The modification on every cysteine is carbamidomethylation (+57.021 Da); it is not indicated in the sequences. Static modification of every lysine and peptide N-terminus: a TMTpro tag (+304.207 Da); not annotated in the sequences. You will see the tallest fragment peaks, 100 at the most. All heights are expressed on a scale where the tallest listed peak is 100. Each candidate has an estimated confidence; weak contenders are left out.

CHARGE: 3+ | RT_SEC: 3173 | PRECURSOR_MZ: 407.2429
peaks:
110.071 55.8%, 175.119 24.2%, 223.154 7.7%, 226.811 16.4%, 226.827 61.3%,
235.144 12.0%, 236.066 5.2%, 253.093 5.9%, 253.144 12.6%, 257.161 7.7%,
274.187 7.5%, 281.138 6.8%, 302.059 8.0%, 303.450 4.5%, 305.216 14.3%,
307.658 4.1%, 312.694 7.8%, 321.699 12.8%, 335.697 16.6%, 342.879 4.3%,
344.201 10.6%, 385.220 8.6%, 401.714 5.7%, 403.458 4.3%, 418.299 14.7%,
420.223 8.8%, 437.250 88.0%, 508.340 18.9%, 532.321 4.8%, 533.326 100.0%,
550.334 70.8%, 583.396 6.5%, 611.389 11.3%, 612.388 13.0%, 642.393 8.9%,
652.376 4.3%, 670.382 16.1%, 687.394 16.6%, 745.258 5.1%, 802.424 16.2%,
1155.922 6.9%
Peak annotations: 175.119 = y1 +R | 274.187 = y2 +V | 437.250 = y3 +Y | 550.334 = y4 +I | 687.394 = y5 +H | 344.201 = y5^2 | 802.424 = y6 +D | 401.714 = y6^2 | 418.299 = b1 +L | 533.326 = b2 +D | 670.382 = b3 +H | 335.697 = b3^2 | 257.161 = y2-17 | 420.223 = y3-17 | 532.321 = y4-18 | 652.376 = b3-18 | 642.393 = a3 | 253.093 = internal-DH | 110.071 = imm H | 305.216 = cleaved tag
Candidate: LDHIYVR, 99%
Modified residues: only the fixed ones | Formula: C50[13C]7H91N13[15N]2O14 | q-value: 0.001 | Order not shown by the fragments: none

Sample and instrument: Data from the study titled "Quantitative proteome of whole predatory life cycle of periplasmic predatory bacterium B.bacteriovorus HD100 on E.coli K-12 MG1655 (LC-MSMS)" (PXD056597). Sample origin: Bdellovibrio bacteriovorus HD100. Peptides were generated by digestion with trypsin. The measurements were made on Orbitrap Fusion Lumos.